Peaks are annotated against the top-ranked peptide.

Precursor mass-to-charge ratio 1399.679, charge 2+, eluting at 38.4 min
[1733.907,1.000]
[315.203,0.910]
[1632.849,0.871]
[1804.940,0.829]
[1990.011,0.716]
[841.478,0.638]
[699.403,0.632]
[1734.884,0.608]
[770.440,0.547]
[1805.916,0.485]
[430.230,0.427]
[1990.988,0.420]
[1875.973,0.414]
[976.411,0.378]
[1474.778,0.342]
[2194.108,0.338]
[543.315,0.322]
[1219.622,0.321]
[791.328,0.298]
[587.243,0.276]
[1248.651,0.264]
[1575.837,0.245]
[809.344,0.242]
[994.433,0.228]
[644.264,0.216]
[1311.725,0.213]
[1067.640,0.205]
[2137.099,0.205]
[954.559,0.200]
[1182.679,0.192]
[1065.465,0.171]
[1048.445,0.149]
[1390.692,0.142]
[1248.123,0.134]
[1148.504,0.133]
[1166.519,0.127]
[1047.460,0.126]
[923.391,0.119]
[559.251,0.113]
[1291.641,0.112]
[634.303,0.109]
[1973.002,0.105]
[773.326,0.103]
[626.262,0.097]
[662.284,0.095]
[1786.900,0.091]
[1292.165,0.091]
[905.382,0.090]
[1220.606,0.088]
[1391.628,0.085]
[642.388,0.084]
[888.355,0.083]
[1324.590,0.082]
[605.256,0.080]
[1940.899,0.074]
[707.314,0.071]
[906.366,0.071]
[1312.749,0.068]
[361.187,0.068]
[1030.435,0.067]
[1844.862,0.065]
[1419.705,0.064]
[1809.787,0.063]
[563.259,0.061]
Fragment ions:
m/z 315.20: y3
m/z 430.23: y4
m/z 543.32: y5
m/z 563.26: internal PFGFN
m/z 587.24: b6-18
m/z 605.26: b6
m/z 634.30: internal PFGFNA
m/z 642.39: y6
m/z 644.26: b7-18
m/z 662.28: b7
m/z 699.40: y7
m/z 770.44: y8
m/z 791.33: b8-18
m/z 809.34: b8
m/z 841.48: y9
m/z 905.38: b9-18
m/z 906.37: b9-17
m/z 923.39: b9
m/z 954.56: y10
m/z 976.41: b10-18
m/z 994.43: b10
m/z 1047.46: b11-18
m/z 1048.45: b11-17
m/z 1065.47: b11
m/z 1067.64: y11
m/z 1148.50: b12-18
m/z 1166.52: b12
m/z 1182.68: y12
m/z 1219.62: y24(2+)
m/z 1248.12: y25(2+)
m/z 1291.64: y26(2+)
m/z 1311.73: y13
m/z 1324.59: b14
m/z 1390.69: p-18(2+)
m/z 1474.78: y14
m/z 1575.84: y15
m/z 1632.85: y16
m/z 1733.91: y17
m/z 1786.90: y18-18
m/z 1804.94: y18
m/z 1875.97: y19
m/z 1973.00: y20-17
m/z 1990.01: y20
m/z 2137.10: y21
m/z 2194.11: y22
Peptide: ESSGPFGFNAATGTYEDLLAAGVIDPAK (very high)
Modifications: none; Chemical formula: C125H188N30O43; Intensity explained: 82%; Bond coverage: 23 of 27; Species: Myxococcus xanthus; Neutral mass: 2797.343 Da

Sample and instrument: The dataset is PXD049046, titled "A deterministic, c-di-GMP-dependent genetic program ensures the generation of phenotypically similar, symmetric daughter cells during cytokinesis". Species sampled: Myxococcus xanthus. Sample conditions: material: cells; treatment: biotin 100 µM and cephalexin 35 µg/ml; time: 4 h; medium: 1% CTT liquid medium; extract: streptavidin enrichment of biotinylated proteins, on-bead tryptic digest. Protease for the digest: trypsin. Precursors were fragmented using HCD; instrument: Orbitrap Exploris 480.